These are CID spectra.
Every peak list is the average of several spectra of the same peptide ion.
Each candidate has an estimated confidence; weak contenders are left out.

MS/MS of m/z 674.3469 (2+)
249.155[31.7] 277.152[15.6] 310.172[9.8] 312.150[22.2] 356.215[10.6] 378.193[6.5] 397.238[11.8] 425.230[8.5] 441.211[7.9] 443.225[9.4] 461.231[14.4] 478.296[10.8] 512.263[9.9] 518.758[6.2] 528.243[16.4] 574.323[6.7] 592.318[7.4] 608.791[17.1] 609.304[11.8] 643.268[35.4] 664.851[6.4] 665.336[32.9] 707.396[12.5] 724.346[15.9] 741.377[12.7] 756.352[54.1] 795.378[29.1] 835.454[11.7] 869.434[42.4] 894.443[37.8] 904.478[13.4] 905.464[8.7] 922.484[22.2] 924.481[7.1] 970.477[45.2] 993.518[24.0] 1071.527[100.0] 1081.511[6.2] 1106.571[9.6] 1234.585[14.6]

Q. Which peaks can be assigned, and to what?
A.
| m/z | ion |
|---|---|
| 249.155 | a2+ |
| 277.152 | b2+ |
| 310.172 | y2+ |
| 378.193 | b3+ |
| 441.211 | y3+ |
| 461.231 | b4-H2O+ |
| 528.243 | y4+ |
| 574.323 | b5-H2O+ |
| 592.318 | b5+ |
| 608.791 | y10-H2O++ |
| 643.268 | y5+ |
| 665.336 | precursor-H2O++ |
| 756.352 | y6+ |
| 869.434 | y7+ |
| 970.477 | y8+ |
| 1071.527 | y9+ |
| 1234.585 | y10+ |

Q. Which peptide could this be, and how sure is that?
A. IYTTLIDSMYK
P(correct): 99%

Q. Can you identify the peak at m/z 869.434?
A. m/z 869.434 is identified as y7+, representing the last 7 residues (LIDSMYK), charge 1+.

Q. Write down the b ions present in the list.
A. b2, b3 and b5.